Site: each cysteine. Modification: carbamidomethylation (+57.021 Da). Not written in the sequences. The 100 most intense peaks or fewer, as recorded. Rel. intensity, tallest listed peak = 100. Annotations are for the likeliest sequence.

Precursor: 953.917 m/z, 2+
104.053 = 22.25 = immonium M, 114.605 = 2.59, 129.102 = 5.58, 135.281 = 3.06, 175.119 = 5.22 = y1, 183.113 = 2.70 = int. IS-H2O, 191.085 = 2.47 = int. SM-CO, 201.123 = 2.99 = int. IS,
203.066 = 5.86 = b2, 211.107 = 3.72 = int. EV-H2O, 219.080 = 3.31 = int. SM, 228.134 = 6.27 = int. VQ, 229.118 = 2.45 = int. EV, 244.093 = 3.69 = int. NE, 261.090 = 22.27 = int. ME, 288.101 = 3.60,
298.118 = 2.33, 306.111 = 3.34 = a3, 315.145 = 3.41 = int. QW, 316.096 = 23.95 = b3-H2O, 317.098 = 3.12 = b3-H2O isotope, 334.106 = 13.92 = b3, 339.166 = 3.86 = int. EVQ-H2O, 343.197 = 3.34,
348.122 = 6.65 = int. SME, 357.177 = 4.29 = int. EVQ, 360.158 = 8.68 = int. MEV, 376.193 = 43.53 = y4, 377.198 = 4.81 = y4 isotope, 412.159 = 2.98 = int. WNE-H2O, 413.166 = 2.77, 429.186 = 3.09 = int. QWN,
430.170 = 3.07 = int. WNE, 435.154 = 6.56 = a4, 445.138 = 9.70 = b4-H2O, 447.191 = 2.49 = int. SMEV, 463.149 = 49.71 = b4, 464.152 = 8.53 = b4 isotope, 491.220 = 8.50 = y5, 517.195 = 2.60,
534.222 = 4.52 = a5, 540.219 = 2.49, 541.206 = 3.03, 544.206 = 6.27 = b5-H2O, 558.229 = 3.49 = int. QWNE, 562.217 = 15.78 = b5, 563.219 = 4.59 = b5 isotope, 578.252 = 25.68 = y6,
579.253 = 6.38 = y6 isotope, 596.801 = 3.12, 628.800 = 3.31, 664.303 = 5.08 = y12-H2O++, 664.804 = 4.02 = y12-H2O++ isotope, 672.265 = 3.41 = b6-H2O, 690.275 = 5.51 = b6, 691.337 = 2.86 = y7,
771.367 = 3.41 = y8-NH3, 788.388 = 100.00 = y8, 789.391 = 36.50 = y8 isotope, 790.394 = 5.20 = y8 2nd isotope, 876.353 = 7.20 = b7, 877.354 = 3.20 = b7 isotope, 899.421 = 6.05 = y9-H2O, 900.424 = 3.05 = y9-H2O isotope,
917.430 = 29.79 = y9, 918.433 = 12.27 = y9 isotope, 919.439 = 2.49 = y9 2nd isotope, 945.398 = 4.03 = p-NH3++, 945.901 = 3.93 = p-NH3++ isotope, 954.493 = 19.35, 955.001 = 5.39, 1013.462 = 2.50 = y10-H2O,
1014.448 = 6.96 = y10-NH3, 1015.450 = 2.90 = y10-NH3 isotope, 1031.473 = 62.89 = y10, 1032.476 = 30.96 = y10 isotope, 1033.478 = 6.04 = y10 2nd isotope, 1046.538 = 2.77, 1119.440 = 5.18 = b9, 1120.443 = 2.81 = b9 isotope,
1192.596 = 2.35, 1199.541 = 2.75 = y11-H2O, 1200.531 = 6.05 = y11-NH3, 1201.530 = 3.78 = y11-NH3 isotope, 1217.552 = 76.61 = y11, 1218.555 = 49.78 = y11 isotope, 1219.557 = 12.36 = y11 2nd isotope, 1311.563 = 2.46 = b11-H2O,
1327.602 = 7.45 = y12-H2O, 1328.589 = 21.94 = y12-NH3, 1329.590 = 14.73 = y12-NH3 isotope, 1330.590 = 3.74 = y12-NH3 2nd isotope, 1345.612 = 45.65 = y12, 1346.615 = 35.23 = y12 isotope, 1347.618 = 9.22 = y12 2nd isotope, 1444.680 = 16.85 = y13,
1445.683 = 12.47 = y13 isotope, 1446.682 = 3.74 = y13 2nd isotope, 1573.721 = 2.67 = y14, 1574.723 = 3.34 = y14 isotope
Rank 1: DSMEVQWNEPISDGGSR (confidence 99%)
Modified residues: none | Formula: C78H119N23O31S | Backbone bonds with an ion: 13 of 16 | Protein's organism: Homo sapiens | Stretches of unproven order: D1-S2, G14-S16

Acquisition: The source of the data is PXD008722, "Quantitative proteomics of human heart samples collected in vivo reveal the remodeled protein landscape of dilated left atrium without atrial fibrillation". The sample is from Homo sapiens. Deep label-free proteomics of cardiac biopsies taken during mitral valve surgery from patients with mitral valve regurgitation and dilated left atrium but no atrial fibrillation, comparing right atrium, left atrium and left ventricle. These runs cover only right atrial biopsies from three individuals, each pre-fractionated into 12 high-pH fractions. Conditions of this sample: material: right atrium biopsy; clinical group: mitral valve regurgitation; fraction: 6. Digestion: trypsin. For these measurements the instrument was Q Exactive and fragmentation was done by HCD.